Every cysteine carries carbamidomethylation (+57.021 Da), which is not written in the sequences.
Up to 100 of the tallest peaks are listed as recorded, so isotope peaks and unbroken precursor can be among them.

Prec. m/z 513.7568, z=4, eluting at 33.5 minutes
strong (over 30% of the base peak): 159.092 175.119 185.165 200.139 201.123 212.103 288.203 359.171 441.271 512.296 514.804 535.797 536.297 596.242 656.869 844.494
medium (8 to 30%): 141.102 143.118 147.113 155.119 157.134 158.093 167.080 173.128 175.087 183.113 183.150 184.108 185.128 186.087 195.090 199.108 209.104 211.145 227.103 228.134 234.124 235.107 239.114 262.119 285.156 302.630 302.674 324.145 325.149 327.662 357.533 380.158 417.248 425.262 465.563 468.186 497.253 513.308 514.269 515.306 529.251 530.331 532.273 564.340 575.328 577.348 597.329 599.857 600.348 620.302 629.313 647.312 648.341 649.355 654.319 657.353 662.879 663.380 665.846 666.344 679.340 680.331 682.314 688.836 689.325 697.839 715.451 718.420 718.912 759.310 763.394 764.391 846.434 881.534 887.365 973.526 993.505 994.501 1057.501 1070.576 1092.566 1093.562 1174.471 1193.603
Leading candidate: IPNFWHTVFM[Oxidation]NHSHLR (firm)
Modifications: oxidation on M10
Formula: C95H134N28O22S
Precursor error: +1.6 ppm
Explained intensity: 25%
Backbone bonds with an ion: 9 of 15
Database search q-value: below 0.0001
Explained peaks: 175.119 is y1 | 288.203 is y2 | 159.092 is imm. W | 649.355 is y5 | 993.505 is y8-CH4SO | 425.262 is y3 | 763.394 is y6 | 497.253 is y8-CH4SO++ | 697.839 is y11++ | 688.836 is y11-H2O++ | 846.434 is y7-CH4SO | 689.325 is y11-NH3++ | 665.846 is y11-CH4SO++ | 158.093 is y1-NH3 | 529.251 is y8++ | 183.150 is a2 | 994.501 is y8-CH4SO isotope | 629.313 is y10++ | 465.563 is y11+++ | 666.344 is y11-CH4SO++ isotope | 1057.501 is y8 | 1093.562 is y9-CH4SO isotope | 764.391 is y6 isotope | 1092.566 is y9-CH4SO | 620.302 is y10-H2O++ | 211.145 is b2

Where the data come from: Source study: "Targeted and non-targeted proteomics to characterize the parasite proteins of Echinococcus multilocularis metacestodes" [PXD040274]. Source organism: Echinococcus multilocularis. Experimental condition: material: metacestode vesicle tissue; method: nanoLC C18, Q Exactive, data-dependent label-free. Proteolytic enzyme: trypsin. Fragmentation technique: HCD.